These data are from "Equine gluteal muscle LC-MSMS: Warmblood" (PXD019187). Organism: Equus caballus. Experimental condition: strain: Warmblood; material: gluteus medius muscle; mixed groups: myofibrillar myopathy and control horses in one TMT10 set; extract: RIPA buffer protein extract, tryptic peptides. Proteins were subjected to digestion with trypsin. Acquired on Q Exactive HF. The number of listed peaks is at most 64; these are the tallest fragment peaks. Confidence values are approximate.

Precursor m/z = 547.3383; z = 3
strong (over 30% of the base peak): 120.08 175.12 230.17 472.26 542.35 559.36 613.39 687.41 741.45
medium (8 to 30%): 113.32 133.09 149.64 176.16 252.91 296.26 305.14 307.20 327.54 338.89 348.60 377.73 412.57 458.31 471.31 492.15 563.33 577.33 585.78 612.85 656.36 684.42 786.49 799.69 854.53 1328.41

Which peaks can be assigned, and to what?
m/z 175.12: y1+
m/z 458.31: y4+
m/z 559.36: y5+
m/z 687.41: y6+
m/z 786.49: y7+
m/z 471.31: b2+
m/z 542.35: b3+
m/z 613.39: b4+
m/z 684.42: b5+
m/z 741.45: b6+
m/z 854.53: b7+
m/z 230.17: tag ion

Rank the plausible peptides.
* (+229.16)-LQAAAGLVQTVLAR (confident)

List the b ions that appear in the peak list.
b2, b3, b4, b5, b6 and b7.

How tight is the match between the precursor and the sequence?
Theoretical m/z 547.3401; mass error -3.2 ppm.

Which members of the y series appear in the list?
y1, y4, y5, y6 and y7.

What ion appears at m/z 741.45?
At m/z 741.45 the ion is b6+, which denotes the first 6 residues (LQAAAG), charge 1+.